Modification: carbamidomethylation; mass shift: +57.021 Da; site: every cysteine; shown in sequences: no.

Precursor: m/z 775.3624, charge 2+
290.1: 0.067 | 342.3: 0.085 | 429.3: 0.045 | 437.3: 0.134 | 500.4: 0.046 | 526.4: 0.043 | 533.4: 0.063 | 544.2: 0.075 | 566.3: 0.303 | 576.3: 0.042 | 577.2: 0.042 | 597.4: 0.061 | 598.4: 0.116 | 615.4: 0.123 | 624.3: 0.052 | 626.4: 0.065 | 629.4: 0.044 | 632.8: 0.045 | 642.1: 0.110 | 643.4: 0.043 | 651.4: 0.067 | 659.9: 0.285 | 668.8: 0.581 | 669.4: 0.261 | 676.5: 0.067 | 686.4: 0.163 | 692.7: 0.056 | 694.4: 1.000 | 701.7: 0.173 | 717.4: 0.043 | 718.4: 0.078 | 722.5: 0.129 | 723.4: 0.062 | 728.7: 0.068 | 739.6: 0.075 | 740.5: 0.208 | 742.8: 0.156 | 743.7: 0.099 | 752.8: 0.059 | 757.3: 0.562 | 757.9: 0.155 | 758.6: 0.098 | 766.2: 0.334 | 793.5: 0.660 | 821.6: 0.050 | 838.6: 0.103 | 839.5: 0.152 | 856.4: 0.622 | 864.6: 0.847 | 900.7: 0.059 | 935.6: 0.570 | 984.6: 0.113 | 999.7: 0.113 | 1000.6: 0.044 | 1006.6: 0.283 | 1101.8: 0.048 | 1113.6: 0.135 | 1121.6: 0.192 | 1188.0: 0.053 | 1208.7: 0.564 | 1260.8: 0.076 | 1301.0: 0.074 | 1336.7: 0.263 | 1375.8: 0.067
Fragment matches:
y3 +FDR: 437.3
y4 +E: 566.3
y5 +Q: 694.4
y6 +V: 793.5
y7 +A: 864.6
y8 +A: 935.6
y9 +A: 1006.6
y10 +D: 1121.6
y11 +S: 1208.7
y12 +Q: 1336.7
y12(2+): 668.8
y13(2+) +V: 718.4
b3 +NVQ: 342.3
b4 +S: 429.3
b5 +D: 544.2
b6 +A: 615.4
b7 +A: 686.4
b8 +A: 757.3
b9 +V: 856.4
b10 +Q: 984.6
b11 +E: 1113.6
b12 +F: 1260.8
b13 +D: 1375.8
y5-H2O: 676.5
y12-H2O(2+): 659.9
b5-H2O: 526.4
b6-H2O: 597.4
b6-NH3: 598.4
b8-NH3: 740.5
b9-H2O: 838.6
b9-NH3: 839.5
precursor-H2O(2+): 766.2
Potential peptides:
1) NVQSDAAAVQEFDR (0.99)
Theoretical neutral mass: 1548.7168 Da; Bond coverage: 13 of 13; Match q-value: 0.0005; From protein: Small ribosomal subunit protein bS6 (rpsF, P21468); Position in protein: 64-77; Observed mass: 1548.710 Da; Cleavage: one end was not made by the enzyme; Order taken from the database: none

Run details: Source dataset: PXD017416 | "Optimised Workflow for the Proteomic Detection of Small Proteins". This sample is of Bacillus subtilis subsp. subtilis str. 168 origin. Conditions of this sample: strain: 168 trp+; material: cells; extract: trypsin digest; method: LTQ Orbitrap Elite, CID. Proteins were digested with trypsin. Fragment ions were generated by CID. Low-resolution MS/MS; allow 0.5 m/z on fragment masses.